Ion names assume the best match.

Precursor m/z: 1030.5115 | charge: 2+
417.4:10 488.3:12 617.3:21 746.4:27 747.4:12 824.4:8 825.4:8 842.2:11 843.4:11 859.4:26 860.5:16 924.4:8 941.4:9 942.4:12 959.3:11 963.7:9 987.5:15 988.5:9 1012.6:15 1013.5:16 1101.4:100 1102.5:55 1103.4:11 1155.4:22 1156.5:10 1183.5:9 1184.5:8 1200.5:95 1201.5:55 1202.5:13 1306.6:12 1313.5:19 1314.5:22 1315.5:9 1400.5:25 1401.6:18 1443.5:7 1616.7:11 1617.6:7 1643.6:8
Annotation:
488.3	y4
617.3	y5
746.4	y6
859.4	y7
987.5	y8
1101.4	y9
1200.5	y10
1313.5	y11
1400.5	y12
1616.7	y14
959.3	b9
1314.5	b12
1443.5	b13
1643.6	b15
842.2	b8-H2O
843.4	b8-NH3
941.4	b9-H2O
942.4	b9-NH3
1183.5	b11-H2O or y10-NH3
988.5	y8 M+1
1102.5	y9 M+1
1315.5	b12 M+1
1401.6	y12 M+1
1617.6	y14 M+1
Assignment: LNSESESIVNQLEEAELR
Match confidence: near certain, 99%
Modified residues: none
Precursor error: +0.7 ppm
Share of listed intensity explained: 70%
Bond coverage: 11 of 17
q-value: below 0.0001
Taxon: Bemisia tabaci
Observed mass: 2059.008 Da
Order taken from the database: L1-E4, S5-E6, E16-R18

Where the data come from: The specimen is from Bemisia tabaci. Conditions of this sample: material: whole adult insects; medium: cotton seedlings. Digestion was done with trypsin. The spectra were recorded on LTQ Orbitrap Velos. Fragment masses are of low resolution, good to about 0.5 m/z.